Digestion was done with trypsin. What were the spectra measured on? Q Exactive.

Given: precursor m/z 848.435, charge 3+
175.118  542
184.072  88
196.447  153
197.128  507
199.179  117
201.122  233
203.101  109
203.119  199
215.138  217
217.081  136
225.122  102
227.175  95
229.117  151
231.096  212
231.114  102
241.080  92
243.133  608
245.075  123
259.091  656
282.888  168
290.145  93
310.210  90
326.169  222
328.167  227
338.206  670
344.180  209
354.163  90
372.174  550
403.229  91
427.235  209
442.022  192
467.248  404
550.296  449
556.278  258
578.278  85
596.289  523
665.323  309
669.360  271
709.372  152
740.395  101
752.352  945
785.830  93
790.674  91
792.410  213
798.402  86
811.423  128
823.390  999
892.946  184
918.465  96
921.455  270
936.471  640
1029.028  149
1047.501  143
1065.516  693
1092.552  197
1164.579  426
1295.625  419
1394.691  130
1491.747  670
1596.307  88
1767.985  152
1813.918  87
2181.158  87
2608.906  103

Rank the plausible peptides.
{"[Gln->pyro-Glu]-QILEELTELPVMVELASDFLDR": "99%"}

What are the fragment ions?
175.12: y1; 197.13: a2; 199.18: internal IL-CO; 201.12: internal VE-CO; 203.10: internal TE-CO; 203.12: internal VM-CO; 215.14: internal LT; 225.12: b2; 227.18: internal IL; 229.12: internal VE; 231.10: internal TE; 231.11: internal VM; 241.08: internal EE-H2O; 243.13: internal LE; 259.09: internal EE; 290.15: y2; 310.21: a3; 326.17: internal ELT-H2O; 328.17: internal PVM; 338.21: b3; 344.18: internal ELT; 354.16: internal LEE-H2O; 372.17: internal LEE; 403.23: y3; 427.24: internal PVMV; 467.25: b4; 550.30: y4; 556.28: internal PVMVE; 578.28: b5-H2O; 596.29: b5; 665.32: y5; 669.36: internal PVMVEL; 709.37: b6; 752.35: y6; 792.41: b7-H2O; 811.42: y21 3+; 823.39: y7; 918.47: y8-H2O; 921.46: b8-H2O; 936.47: y8; 1047.50: y9-H2O; 1065.52: y9; 1164.58: y10; 1295.63: y11; 1394.69: y12; 1491.75: y13